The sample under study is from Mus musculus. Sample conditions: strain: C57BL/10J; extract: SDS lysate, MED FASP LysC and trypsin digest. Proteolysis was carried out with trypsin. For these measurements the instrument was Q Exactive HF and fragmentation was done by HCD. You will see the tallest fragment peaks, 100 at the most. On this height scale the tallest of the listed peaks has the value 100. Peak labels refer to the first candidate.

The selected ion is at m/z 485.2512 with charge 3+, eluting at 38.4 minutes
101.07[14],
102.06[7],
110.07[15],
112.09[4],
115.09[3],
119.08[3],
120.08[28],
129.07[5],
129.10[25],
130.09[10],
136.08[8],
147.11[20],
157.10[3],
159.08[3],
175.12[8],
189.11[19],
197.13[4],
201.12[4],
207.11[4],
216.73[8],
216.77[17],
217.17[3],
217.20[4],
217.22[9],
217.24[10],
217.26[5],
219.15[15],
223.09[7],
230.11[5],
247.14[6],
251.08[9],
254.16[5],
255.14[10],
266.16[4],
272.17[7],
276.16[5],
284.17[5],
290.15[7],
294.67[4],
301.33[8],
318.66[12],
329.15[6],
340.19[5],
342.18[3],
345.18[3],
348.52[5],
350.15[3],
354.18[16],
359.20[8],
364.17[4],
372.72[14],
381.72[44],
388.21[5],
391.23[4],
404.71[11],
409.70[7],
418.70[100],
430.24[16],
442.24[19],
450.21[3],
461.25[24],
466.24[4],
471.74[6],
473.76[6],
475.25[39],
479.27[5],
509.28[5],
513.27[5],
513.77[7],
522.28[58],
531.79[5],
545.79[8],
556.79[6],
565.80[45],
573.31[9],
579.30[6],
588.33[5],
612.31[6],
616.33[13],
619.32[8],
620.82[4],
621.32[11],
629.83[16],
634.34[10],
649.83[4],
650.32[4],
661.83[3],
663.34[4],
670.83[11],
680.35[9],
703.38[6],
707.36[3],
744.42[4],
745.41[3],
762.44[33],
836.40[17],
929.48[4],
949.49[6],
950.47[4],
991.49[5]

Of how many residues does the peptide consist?
12 amino acid residues.

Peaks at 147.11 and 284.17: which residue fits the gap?
The step is 137.06; histidine (H) has residue mass 137.06 and matches it.

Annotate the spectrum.
imm Q (101.07), imm H (110.07), imm R-NH3 (112.09), imm F (120.08), y1-H2O (129.10), y1-NH3 (130.09), y1 (147.11), a2 (189.11), y4++ (255.14), y2-H2O (266.16), y2 (284.17), internal VND (329.15), internal CFV (350.15), b3 (364.17), y6++ (381.72), internal DPRP (466.24), internal PRPQ (479.27), y4 (509.28), y9++ (545.79), internal PRPQH (616.33), y10++ (619.32), y11-H2O++ (661.83), y11++ (670.83), y6-NH3 (745.41), y6 (762.44), y8 (991.49)

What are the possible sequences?
  ICFVNDPRPQHK [0.99]
Probable co-eluting peptide: ARVDHGAEIITQSPSRSSVASPR, 5+, precursor 485.06. Ions: y1 (175.12), y2 (272.17), y3 (359.20), y4 (430.24), b4 (442.24), b5 (579.30), y7 (703.38), b8 (836.40), b9 (949.49)